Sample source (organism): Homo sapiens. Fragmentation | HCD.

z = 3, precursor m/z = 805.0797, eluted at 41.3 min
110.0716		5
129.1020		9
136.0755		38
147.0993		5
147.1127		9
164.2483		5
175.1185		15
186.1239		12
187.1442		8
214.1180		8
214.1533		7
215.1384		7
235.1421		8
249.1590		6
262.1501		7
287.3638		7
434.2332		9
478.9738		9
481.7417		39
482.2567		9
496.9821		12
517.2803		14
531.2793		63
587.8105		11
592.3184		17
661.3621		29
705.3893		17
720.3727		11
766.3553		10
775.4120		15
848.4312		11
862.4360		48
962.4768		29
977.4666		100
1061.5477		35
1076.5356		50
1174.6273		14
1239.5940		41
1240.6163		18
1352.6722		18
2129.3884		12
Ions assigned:
* 110.0716 = Imm-H
* 136.0755 = Imm-Y
* 175.1185 = y1
* 186.1239 = a2
* 187.1442 = int(LT-CO)
* 214.1180 = b2
* 215.1384 = int(LT)
* 262.1501 = y2
* 434.2332 = y4
* 481.7417 = b9^2
* 531.2793 = b10^2
* 587.8105 = b11^2
* 592.3184 = b6
* 661.3621 = y7
* 720.3727 = b7
* 775.4120 = y8
* 848.4312 = b8
* 862.4360 = y9
* 962.4768 = b9
* 977.4666 = y10
* 1061.5477 = b10
* 1076.5356 = y11
* 1174.6273 = b11
* 1239.5940 = y12
* 1352.6722 = y13
Match: NVAHGLQQNVLYVDSNGGLTASR
Probability: 0.99
Formula: C102H165N33O35 | Precursor mass error: +1.1 ppm | Matched intensity: 80% | Bonds covered: 15 of 22 | From protein: DNA repair protein RAD51 homolog 4 (RAD51D, O75771) | Species: Homo sapiens | Order not fixed by the main ion series: N1-V2, A3-L6, G17-L19, T20-A21